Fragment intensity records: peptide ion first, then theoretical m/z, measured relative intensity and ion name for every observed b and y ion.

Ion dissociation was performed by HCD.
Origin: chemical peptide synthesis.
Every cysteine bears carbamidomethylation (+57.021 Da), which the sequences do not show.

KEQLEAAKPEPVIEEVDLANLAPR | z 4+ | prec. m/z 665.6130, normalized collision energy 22
1102.576 / 259 b20++; 1045.554 / 156 b19++;
1010.036 / 241 b18++; 968.552 / 36 y9;
953.494 / 1000 b17++; 895.980 / 151 b16++;
869.484 / 345 y8; 846.446 / 693 b15++;
796.760 / 69 b22+++; 781.925 / 336 b14++;
773.081 / 210 b21+++; 754.457 / 129 y7;
735.386 / 92 b20+++; 717.404 / 260 b13++;
697.372 / 271 b19+++; 673.693 / 261 b18+++;
641.373 / 577 y6; 635.998 / 259 b17+++;
597.656 / 206 b16+++; 570.336 / 864 y5;
564.633 / 217 b15+++; 521.619 / 76 b14+++;
499.287 / 35 b4; 484.780 / 48 y9++;
456.293 / 264 y4; 440.910 / 17 b12+++;
435.246 / 48 y8++; 377.732 / 64 y7++;
343.209 / 778 y3; 321.190 / 67 y6++;
285.672 / 76 y5++; 272.172 / 582 y2;
175.119 / 59 y1

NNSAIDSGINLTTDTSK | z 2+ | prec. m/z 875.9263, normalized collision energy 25
1522.760 / 222 y15; 1517.708 / 13 b15;
1435.728 / 261 y14; 1416.660 / 10 b14;
1364.690 / 588 y13; 1251.606 / 1000 y12;
1200.585 / 21 b12; 1136.579 / 337 y11;
1099.538 / 59 b11; 1049.547 / 277 y10;
992.526 / 99 y9; 986.454 / 21 b10;
879.442 / 333 y8; 872.411 / 34 b9;
818.905 / 10 y16++; 765.399 / 91 y7;
761.883 / 43 y15++; 759.327 / 23 b8;
718.367 / 10 y14++; 702.305 / 35 b7;
682.849 / 15 y13++; 652.315 / 228 y6;
626.307 / 9 y12++; 615.273 / 67 b6;
551.267 / 140 y5; 500.246 / 163 b5;
450.219 / 73 y4; 387.162 / 312 b4;
335.193 / 60 y3; 316.125 / 144 b3;
234.145 / 38 y2; 229.093 / 399 b2;
147.113 / 15 y1

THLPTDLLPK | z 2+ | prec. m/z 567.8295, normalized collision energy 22
988.546 / 2 b9; 896.545 / 450 y8;
891.493 / 170 b8; 783.461 / 846 y7;
778.409 / 35 b7; 686.408 / 8 y6;
665.325 / 74 b6; 585.361 / 4 y5;
517.306 / 112 y9++; 494.777 / 4 b9++;
470.334 / 106 y4; 448.776 / 10 y8++;
446.250 / 6 b8++; 392.234 / 3 y7++;
389.708 / 5 b7++; 357.250 / 22 y3;
352.198 / 1000 b3; 244.166 / 330 y2;
239.114 / 875 b2; 147.113 / 7 y1

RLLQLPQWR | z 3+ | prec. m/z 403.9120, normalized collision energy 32
699.394 / 60 y5; 624.419 / 73 b5;
586.310 / 1000 y4; 511.335 / 877 b4;
489.257 / 231 y3; 383.277 / 457 b3;
361.198 / 144 y2; 293.658 / 252 y4++;
270.192 / 174 b2; 175.119 / 439 y1

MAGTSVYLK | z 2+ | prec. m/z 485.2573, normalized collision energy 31
838.467 / 813 y8; 767.430 / 1000 y7;
710.408 / 105 y6; 609.361 / 153 y5;
522.329 / 58 y4; 423.260 / 290 y3;
361.154 / 15 b4; 260.197 / 133 y2;
260.106 / 74 b3; 203.085 / 353 b2;
147.113 / 123 y1

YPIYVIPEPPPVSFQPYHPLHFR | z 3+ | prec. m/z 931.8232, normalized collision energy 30
1721.891 / 14 y14; 1624.838 / 34 y13;
1428.717 / 33 y11; 1341.685 / 30 y10;
1194.617 / 47 y9; 1079.565 / 70 y18++;
1066.558 / 257 y8; 1023.023 / 163 y17++;
975.519 / 86 b8; 974.497 / 12 y16++;
909.976 / 1000 y15++; 861.449 / 324 y14++;
812.923 / 93 y13++; 806.442 / 30 y6;
749.423 / 96 b6; 669.383 / 170 y5;
636.339 / 151 b5; 537.271 / 107 b4;
533.783 / 42 y8++; 459.246 / 13 y3;
403.725 / 9 y6++; 374.207 / 219 b3;
322.187 / 23 y2; 261.123 / 122 b2;
175.119 / 49 y1

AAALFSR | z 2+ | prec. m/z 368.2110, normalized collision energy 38
664.378 / 706 y6; 593.341 / 694 y5;
522.303 / 234 y4; 175.119 / 326 y1;
143.081 / 1000 b2

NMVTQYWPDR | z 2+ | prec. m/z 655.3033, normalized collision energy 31
1064.516 / 458 y8; 965.448 / 1000 y7;
864.400 / 118 y6; 736.341 / 303 y5;
387.199 / 360 y3; 345.159 / 356 b3;
246.091 / 452 b2; 175.119 / 285 y1

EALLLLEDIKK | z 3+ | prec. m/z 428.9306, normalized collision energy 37
971.614 / 45 y8; 858.529 / 336 y7;
745.445 / 965 y6; 632.361 / 1000 y5;
503.319 / 494 y4; 486.310 / 14 y8++;
429.768 / 62 y7++; 427.255 / 81 b4;
388.292 / 515 y3; 373.226 / 111 y6++;
316.684 / 11 y5++; 314.171 / 302 b3;
275.208 / 901 y2; 252.163 / 23 y4++;
201.087 / 341 b2; 194.650 / 62 y3++;
147.113 / 300 y1

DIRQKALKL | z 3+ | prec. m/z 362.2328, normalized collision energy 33
825.494 / 344 b7; 712.410 / 556 b6;
641.373 / 447 b5; 513.278 / 273 b4;
477.298 / 159 b8++; 444.318 / 248 y4;
428.790 / 486 y7++; 385.219 / 557 b3;
373.281 / 218 y3; 356.709 / 350 b6++;
321.190 / 52 b5++; 260.197 / 1000 y2;
229.118 / 105 b2; 222.663 / 31 y4++;
132.102 / 601 y1

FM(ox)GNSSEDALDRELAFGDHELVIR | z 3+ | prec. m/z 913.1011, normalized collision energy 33
1398.738 / 34 y12; 1295.614 / 29 y23++;
1269.695 / 50 y11; 1222.096 / 1000 y22++;
1193.585 / 142 y21++; 1156.611 / 115 y10;
1136.564 / 278 y20++; 1093.048 / 241 y19++;
1085.574 / 157 y9; 1049.532 / 122 y18++;
985.010 / 221 y17++; 938.505 / 170 y8;
927.497 / 455 y16++; 881.484 / 46 y7;
835.436 / 107 y14++; 777.923 / 396 y13++;
766.457 / 667 y6; 635.351 / 15 y11++;
629.398 / 106 y5; 578.809 / 56 y10++;
553.208 / 28 b5; 543.291 / 131 y9++;
500.355 / 207 y4; 469.756 / 70 y8++;
466.175 / 61 b4; 441.246 / 35 y7++;
387.271 / 60 y3; 383.732 / 108 y6++;
352.133 / 134 b3; 295.111 / 411 b2;
288.203 / 49 y2; 175.119 / 266 y1

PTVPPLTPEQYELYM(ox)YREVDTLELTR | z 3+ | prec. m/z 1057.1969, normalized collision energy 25
1436.707 / 1000 y23++; 1388.181 / 392 y22++;
1232.589 / 516 y19++; 732.425 / 312 y6;
706.413 / 476 b7; 605.366 / 282 b6;
395.229 / 280 b4; 298.176 / 706 b3;
199.108 / 566 b2; 175.119 / 119 y1